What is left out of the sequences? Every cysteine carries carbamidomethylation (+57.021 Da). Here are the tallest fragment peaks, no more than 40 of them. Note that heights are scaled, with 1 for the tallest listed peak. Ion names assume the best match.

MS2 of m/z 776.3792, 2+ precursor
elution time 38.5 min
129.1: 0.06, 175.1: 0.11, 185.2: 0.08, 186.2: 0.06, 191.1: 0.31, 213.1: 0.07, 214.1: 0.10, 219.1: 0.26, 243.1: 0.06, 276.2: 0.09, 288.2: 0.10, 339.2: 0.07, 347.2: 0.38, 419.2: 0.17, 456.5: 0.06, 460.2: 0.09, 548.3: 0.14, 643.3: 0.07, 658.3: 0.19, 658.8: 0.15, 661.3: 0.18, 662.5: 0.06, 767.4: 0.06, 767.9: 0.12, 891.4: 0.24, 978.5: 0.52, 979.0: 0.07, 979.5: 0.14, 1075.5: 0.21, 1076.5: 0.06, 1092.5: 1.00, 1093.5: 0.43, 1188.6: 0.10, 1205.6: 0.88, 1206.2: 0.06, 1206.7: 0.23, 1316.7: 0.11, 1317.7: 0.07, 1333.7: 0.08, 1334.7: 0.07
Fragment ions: 175.1 = y1+ +R, 288.2 = y2+ +L, 419.2 = y3+ +M, 548.3 = y4+ +E, 978.5 = y8+, 1092.5 = y9+ +N, 1205.6 = y10+ +L, 1333.7 = y11+ +Q, 219.1 = b2+ +AF, 347.2 = b3+ +Q, 460.2 = b4+ +L, 1075.5 = y9-NH3+, 1188.6 = y10-NH3+, 1316.7 = y11-NH3+, 658.3 = y11-H2O++, 191.1 = a2+, 661.3 = y5+ or b6+, 891.4 = y7+ or b8+, 767.4 = p-H2O++, 1076.5 = y9-NH3+ iso1, 1093.5 = y9+ iso1, 1317.7 = y11-NH3+ iso1, 1334.7 = y11+ iso1
Interpretation: AFQLNSDDLEMLR (99%)
Mods: none
Precursor error: +2.5 ppm
Explained intensity: 79%
Measured neutral mass: 1550.744 Da
Residues whose order the peaks leave open: A1-F2, S6-L9

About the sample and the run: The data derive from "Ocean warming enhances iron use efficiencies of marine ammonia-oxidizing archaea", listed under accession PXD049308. The specimen is from Nitrosopumilus maritimus SCM1. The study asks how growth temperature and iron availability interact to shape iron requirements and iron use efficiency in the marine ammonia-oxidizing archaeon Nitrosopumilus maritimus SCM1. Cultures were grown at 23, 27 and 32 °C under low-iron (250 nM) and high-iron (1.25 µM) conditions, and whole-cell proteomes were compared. The sample: strain: SCM1; material: whole cells; medium: trace metal clean medium with 1 mM ammonia. Proteolysis was carried out with trypsin. The measurements were made on Orbitrap Fusion. Expect fragment mass errors of up to 0.5 m/z.